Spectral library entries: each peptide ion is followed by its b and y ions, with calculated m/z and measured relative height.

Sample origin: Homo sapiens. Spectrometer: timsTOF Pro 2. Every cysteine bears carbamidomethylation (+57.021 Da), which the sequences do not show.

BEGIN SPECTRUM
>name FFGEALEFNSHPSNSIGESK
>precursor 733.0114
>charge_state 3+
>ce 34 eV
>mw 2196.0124
m/z & rel. int. & Annotation \\
267.150 & 100 & y5^2+ \\
295.144 & 62 & b2 \\
352.166 & 39 & b3 \\
420.209 & 33 & y4 \\
481.208 & 51 & b4 \\
528.259 & 35 & y10^2+ \\
533.293 & 46 & y5 \\
552.245 & 73 & b5 \\
665.329 & 23 & b6 \\
702.331 & 53 & y13^2+ \\
766.852 & 65 & y14^2+ \\
794.372 & 41 & b7 \\
821.400 & 38 & y8 \\
823.394 & 62 & y15^2+ \\
858.913 & 77 & y16^2+ \\
918.453 & 33 & y9 \\
951.945 & 52 & y18^2+ \\
1025.479 & 28 & y19^2+ \\
1025.961 & 27 & b19^2+ \\
1055.512 & 35 & y10 \\
END SPECTRUM

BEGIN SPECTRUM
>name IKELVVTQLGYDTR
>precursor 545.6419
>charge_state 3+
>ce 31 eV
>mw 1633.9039
m/z & rel. int. & Annotation \\
276.167 & 20 & y2 \\
371.229 & 12 & b3 \\
391.194 & 18 & y3 \\
484.313 & 12 & b4 \\
512.824 & 12 & b9^2+ \\
554.257 & 13 & y4 \\
583.381 & 26 & b5 \\
611.278 & 100 & y5 \\
682.450 & 22 & b6 \\
724.362 & 17 & y6 \\
783.497 & 10 & b7 \\
852.421 & 11 & y7 \\
911.556 & 9 & b8 \\
953.469 & 9 & y8 \\
END SPECTRUM

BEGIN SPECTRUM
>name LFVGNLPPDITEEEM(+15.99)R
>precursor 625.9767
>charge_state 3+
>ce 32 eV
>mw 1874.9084
m/z & rel. int. & Annotation \\
261.160 & 42 & b2 \\
417.250 & 41 & b4 \\
451.197 & 58 & y3 \\
462.211 & 80 & y7^2+ \\
531.293 & 90 & b5 \\
568.250 & 55 & y9^2+ \\
580.240 & 50 & y4 \\
616.777 & 100 & y10^2+ \\
644.377 & 29 & b6 \\
709.282 & 60 & y5 \\
741.429 & 69 & b7 \\
810.330 & 46 & y6 \\
923.414 & 23 & y7 \\
953.509 & 44 & b9 \\
1038.441 & 48 & y8 \\
1066.593 & 42 & b10 \\
1135.494 & 87 & y9 \\
END SPECTRUM

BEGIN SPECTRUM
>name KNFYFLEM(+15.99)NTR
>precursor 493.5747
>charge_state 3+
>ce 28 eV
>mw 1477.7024
m/z & rel. int. & Annotation \\
276.167 & 16 & y2 \\
333.647 & 13 & y5^2+ \\
350.676 & 12 & b5^2+ \\
390.189 & 15 & y6^2+ \\
390.210 & 33 & y3 \\
390.214 & 62 & b3 \\
407.218 & 10 & b6^2+ \\
537.245 & 43 & y4 \\
553.277 & 74 & b4 \\
602.279 & 13 & b9^2+ \\
652.803 & 14 & b10^2+ \\
666.288 & 100 & y5 \\
700.345 & 99 & b5 \\
779.372 & 37 & y6 \\
813.429 & 44 & b6 \\
926.440 & 7 & y7 \\
942.472 & 7 & b7 \\
1089.503 & 12 & y8 \\
1089.507 & 8 & b8 \\
END SPECTRUM

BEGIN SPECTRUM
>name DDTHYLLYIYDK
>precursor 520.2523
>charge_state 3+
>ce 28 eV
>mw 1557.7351
m/z & rel. int. & Annotation \\
231.061 & 30 & b2 \\
262.140 & 62 & y2 \\
425.203 & 55 & y3 \\
469.168 & 70 & b4 \\
538.287 & 100 & y4 \\
614.324 & 55 & y9^2+ \\
632.231 & 83 & b5 \\
701.350 & 93 & y5 \\
706.822 & 17 & b11^2+ \\
722.361 & 38 & y11^2+ \\
745.315 & 37 & b6 \\
814.435 & 39 & y6 \\
858.399 & 71 & b7 \\
1021.463 & 38 & b8 \\
END SPECTRUM

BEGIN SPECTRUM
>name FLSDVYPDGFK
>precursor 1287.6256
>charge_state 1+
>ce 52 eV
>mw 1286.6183
m/z & rel. int. & Annotation \\
562.287 & 100 & b5 \\
563.282 & 57 & y5 \\
726.346 & 63 & y6 \\
822.403 & 52 & b7 \\
825.414 & 53 & y7 \\
937.430 & 29 & b8 \\
1027.473 & 32 & y9 \\
1141.520 & 24 & b10 \\
END SPECTRUM

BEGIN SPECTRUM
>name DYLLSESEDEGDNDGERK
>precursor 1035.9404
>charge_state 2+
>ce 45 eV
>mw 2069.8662
m/z & rel. int. & Annotation \\
392.182 & 54 & b3 \\
505.266 & 60 & b4 \\
592.298 & 59 & b5 \\
718.348 & 100 & y6 \\
1019.439 & 66 & y9 \\
1134.466 & 65 & y10 \\
1263.508 & 16 & y11 \\
END SPECTRUM

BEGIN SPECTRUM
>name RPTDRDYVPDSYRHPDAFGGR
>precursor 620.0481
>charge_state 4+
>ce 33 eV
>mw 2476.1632
m/z & rel. int. & Annotation \\
507.267 & 79 & y5 \\
608.291 & 63 & b10^2+ \\
622.294 & 67 & y6 \\
631.805 & 100 & y11^2+ \\
689.318 & 84 & y12^2+ \\
719.347 & 53 & y7 \\
737.845 & 94 & y13^2+ \\
856.406 & 65 & y8 \\
868.911 & 82 & y15^2+ \\
END SPECTRUM

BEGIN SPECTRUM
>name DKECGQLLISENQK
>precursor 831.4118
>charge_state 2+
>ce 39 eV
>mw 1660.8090
m/z & rel. int. & Annotation \\
244.129 & 75 & b2 \\
389.214 & 84 & y3 \\
590.224 & 67 & b5 \\
605.289 & 100 & y5 \\
718.282 & 48 & b6 \\
718.373 & 50 & y6 \\
831.367 & 13 & b7 \\
831.457 & 34 & y7 \\
944.451 & 33 & b8 \\
944.541 & 35 & y8 \\
1057.535 & 34 & b9 \\
1072.600 & 39 & y9 \\
1144.567 & 69 & b10 \\
1387.652 & 43 & b12 \\
END SPECTRUM